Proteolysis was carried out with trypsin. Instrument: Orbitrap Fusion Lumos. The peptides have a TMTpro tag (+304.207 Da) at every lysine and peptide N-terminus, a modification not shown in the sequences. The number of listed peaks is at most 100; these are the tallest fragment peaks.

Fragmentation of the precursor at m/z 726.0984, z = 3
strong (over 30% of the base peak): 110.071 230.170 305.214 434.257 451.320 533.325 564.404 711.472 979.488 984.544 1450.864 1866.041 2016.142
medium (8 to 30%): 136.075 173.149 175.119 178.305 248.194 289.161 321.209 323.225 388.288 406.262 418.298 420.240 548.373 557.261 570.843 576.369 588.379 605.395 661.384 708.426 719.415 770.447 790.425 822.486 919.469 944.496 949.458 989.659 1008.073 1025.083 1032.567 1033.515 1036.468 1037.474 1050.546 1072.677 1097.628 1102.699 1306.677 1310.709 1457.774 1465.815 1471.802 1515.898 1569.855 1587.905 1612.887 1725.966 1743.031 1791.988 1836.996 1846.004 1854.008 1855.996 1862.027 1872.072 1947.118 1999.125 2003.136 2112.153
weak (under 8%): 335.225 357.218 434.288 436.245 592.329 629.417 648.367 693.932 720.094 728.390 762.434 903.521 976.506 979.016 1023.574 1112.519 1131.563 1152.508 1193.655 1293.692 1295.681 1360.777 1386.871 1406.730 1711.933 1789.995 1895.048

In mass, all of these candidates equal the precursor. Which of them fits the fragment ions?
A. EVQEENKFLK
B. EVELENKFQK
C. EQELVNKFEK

EVQEENKFLK, listed as A. Match counts for b and y ions: 18 for A, 7 for B and 5 for C.

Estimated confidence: 99%
Explained peaks:
y(1)	451.320
y(2)	564.404
y(3)	711.472
y(5)^2	629.417
y(6)	1386.871
y(6)^2	693.932
y(7)	1515.898
y(8)^2	822.486
y(9)	1743.031
b(1)	434.257
b(2)	533.325
b(3)	661.384
b(4)	790.425
b(5)	919.469
b(6)	1033.515
b(7)	1465.815
b(8)	1612.887
b(9)	1725.966
a(1)	406.262
a(4)	762.434
prec-18^3	720.094
whole tag	305.214